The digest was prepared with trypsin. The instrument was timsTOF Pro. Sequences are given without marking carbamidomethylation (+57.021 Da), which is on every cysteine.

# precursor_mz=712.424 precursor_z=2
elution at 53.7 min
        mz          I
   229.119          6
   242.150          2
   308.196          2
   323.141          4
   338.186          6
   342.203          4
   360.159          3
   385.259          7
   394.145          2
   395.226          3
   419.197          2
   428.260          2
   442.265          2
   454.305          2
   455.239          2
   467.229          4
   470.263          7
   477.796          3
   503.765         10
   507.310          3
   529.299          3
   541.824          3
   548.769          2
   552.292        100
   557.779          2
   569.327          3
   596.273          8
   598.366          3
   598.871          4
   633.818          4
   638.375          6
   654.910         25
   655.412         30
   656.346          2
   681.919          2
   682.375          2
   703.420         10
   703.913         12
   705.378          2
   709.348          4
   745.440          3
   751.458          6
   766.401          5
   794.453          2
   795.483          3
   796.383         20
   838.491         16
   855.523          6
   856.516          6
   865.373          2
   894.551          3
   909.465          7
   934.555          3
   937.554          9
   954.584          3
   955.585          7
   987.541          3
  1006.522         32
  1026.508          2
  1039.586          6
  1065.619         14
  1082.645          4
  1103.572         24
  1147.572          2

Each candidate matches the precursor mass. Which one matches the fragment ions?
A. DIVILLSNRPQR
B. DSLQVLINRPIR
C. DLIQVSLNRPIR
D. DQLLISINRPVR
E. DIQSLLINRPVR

It is C, DLIQVSLNRPIR. Series b and y, matched ions: 3 for A, 4 for B, 15 for C, 4 for D and 3 for E.

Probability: 0.99
Fragment ions:
655.412 y5
654.910 y11++
838.491 y7-NH3
1065.619 y9-NH3
703.913 precursor-NH3++
703.420 precursor-H2O++
937.554 y8-NH3
470.263 b4
385.259 y3
638.375 y5-NH3
751.458 y6-NH3
229.119 b2
855.523 y7
1039.586 b9
1082.645 y9
598.871 y10++ 13C
342.203 b3
954.584 y8
569.327 b5
541.824 y9++
598.366 y10++
477.796 y8++
442.265 a4
428.260 y7++
454.305 int LIQV